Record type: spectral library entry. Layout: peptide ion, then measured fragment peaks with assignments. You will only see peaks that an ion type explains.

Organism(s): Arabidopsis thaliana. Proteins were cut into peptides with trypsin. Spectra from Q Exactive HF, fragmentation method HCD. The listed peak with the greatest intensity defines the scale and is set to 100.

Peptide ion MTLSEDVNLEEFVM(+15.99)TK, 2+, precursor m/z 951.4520
<pre>
(120.081,44) "Imm-F"
(129.102,36) "y1-H2O"
(147.113,17) "y1"
(205.100,40) "a2"
(215.085,100) "b2-H2O"
(233.095,71) "b2"
(248.161,19) "y2"
(328.169,67) "b3-H2O"
(346.181,18) "b3"
(395.195,59) "y3"
(433.210,15) "b4"
(445.196,16) "internal-LSED"
(494.266,18) "y4"
(641.336,15) "y5"
(677.282,35) "b6"
(770.373,39) "y6"
(899.410,50) "y7"
(1012.503,19) "y8"
(1126.540,57) "y9"
(1225.623,19) "y10"
(1340.628,41) "y11"
(1469.683,19) "y12"
(1556.721,39) "y13"
</pre>
Estimated probability: 99%